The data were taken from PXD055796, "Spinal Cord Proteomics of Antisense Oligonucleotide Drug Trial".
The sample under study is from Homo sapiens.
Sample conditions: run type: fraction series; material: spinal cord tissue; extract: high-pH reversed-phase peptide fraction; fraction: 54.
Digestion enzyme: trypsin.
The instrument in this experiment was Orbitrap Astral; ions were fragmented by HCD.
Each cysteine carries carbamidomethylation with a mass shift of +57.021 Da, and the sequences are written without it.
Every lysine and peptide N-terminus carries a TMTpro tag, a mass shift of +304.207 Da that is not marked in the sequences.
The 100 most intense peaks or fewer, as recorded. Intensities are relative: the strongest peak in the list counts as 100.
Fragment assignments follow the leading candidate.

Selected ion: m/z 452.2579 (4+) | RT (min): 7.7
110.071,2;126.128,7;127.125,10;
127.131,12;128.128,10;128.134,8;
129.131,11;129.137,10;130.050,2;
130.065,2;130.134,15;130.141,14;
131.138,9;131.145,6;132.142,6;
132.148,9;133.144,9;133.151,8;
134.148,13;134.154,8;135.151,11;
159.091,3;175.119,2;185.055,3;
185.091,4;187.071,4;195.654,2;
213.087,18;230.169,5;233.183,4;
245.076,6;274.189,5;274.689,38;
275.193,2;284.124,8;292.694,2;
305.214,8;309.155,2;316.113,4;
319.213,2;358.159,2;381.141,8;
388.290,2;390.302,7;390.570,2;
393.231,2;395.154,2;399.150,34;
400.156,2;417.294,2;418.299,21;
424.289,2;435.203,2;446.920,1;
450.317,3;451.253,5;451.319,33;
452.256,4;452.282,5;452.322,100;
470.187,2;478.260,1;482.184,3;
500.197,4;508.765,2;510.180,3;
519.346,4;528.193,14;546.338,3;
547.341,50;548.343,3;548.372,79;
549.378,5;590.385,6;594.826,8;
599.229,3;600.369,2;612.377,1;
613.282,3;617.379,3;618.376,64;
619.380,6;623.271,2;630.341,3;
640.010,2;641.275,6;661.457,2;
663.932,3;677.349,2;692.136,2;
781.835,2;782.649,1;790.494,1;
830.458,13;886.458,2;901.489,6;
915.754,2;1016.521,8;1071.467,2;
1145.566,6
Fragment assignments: {"548.37": "y2 +PK", "274.69": "y2 2+", "661.46": "y3 +L", "790.49": "y4 +E", "594.83": "y8 2+", "630.34": "y9 2+ +A", "418.30": "b1 +L", "547.34": "b2 +E", "618.38": "b3 +A", "830.46": "b5 +PD", "901.49": "b6 +A", "1016.52": "b7 +D", "1145.57": "b8 +E", "600.37": "b3-H2O", "390.30": "a1", "519.35": "a2", "590.39": "a3", "452.26": "p 4+", "185.09": "internal PD-CO", "187.07": "internal DA", "213.09": "internal PD", "245.08": "internal DE", "284.12": "internal APD", "316.11": "internal ADE", "358.16": "internal DEL", "399.15": "internal PDAD", "528.19": "internal PDADE", "641.28": "internal PDADEL", "305.21": "intact tag", "126.13": "tag reporter", "127.13": "tag reporter", "127.13": "tag reporter", "128.13": "tag reporter", "128.13": "tag reporter", "129.13": "tag reporter", "129.14": "tag reporter", "130.13": "tag reporter", "130.14": "tag reporter", "131.14": "tag reporter", "131.15": "tag reporter", "132.14": "tag reporter", "132.15": "tag reporter", "133.14": "tag reporter", "133.15": "tag reporter", "134.15": "tag reporter", "134.15": "tag reporter", "135.15": "tag reporter", "275.19": "y2 2+ isotope", "400.16": "internal PDAD isotope", "548.34": "b2 isotope", "549.38": "y2 isotope", "619.38": "b3 isotope"}
Sequence: LEAPDADELPK, 0.99
Mods: only the fixed ones
Formula: C68[13C]14H134N14[15N]4O26
Calculated monoisotopic mass: 1805.0068 Da
Error: -2.4 ppm
Share of listed intensity explained: 71%
Cleavages seen: 8 of 10
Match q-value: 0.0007
Species: Homo sapiens